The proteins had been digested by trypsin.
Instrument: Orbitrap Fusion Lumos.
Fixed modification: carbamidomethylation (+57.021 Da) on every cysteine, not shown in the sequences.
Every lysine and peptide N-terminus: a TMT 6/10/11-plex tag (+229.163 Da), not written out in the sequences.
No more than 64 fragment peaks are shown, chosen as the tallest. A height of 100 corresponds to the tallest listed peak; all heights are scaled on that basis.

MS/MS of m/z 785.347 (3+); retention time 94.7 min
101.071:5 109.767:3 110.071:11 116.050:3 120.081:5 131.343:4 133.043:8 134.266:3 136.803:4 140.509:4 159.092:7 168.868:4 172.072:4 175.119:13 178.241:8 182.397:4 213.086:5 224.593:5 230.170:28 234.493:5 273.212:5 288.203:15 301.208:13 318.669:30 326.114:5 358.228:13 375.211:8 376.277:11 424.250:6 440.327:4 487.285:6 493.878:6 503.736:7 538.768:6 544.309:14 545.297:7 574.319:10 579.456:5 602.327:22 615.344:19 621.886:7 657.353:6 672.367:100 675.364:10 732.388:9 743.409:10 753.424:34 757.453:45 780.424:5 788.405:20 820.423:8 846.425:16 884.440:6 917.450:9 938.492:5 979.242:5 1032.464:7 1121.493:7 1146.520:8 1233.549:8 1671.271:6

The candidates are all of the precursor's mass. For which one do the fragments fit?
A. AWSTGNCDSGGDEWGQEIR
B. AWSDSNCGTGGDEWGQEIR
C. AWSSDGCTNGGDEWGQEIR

Result: A, AWSTGNCDSGGDEWGQEIR.

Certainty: secure, 99%
Identified fragments: 101.071 = immonium Q | 133.043 = immonium C(cam) | 159.092 = immonium W | 175.119 = y1 | 230.170 = cleaved tag | 273.212 = a1 | 288.203 = y2 | 301.208 = b1 | 487.285 = b2 | 545.297 = y4 | 574.319 = b3 | 602.327 = y5 | 657.353 = b4-H2O | 675.364 = b4 | 732.388 = b5 | 788.405 = y6 | 846.425 = b6 | 917.450 = y7 | 1032.464 = y8 | 1121.493 = b8 | 1146.520 = y10 | 1233.549 = y11